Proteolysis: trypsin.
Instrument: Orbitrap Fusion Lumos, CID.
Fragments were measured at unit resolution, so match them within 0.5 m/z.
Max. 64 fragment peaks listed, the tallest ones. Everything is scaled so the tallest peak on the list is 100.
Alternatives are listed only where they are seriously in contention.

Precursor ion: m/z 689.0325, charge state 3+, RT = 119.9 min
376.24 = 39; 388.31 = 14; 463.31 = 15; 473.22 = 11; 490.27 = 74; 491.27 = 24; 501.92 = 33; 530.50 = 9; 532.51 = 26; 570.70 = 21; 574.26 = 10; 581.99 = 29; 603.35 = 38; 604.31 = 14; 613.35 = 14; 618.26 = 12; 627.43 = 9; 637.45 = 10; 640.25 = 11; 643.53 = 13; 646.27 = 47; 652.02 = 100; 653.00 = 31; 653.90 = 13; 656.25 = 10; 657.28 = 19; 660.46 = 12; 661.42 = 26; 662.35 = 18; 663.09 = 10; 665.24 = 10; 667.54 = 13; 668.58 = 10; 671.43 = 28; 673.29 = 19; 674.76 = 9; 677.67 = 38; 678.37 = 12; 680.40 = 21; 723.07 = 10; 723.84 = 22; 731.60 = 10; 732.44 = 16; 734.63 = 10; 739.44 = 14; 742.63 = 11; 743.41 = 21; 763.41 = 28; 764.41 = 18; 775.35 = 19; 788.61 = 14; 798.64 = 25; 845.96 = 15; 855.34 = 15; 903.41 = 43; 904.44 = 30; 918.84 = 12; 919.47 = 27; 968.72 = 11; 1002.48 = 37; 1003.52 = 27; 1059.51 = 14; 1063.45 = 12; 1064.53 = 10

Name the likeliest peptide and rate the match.
(tmt)-VM(ox)EGLQVGNEC(cam)LNK(tmt)
Reliability: very high

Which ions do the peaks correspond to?
- 376.24: y1
- 490.27: y2
- 603.35: y3
- 763.41: y4
- 1063.45: y7
- 532.51: y7^2
- 581.99: y8^2
- 646.27: y9^2
- 775.35: b5
- 903.41: b6
- 1002.48: b7
- 501.92: b7^2
- 1059.51: b8
- 530.50: b8^2
- 652.02: b10^2
- 788.61: b12^2
- 473.22: y2-NH3
- 491.27: y2 13C
- 604.31: y3 13C
- 904.44: b6 13C
- 1003.52: b7 13C
- 1064.53: y7 13C

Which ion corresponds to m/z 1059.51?
It is b8 at m/z 1059.51: the first 8 residues (VMEGLQVG), charge 1+.

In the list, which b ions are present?
b5, b6, b7, b8, b10 and b12.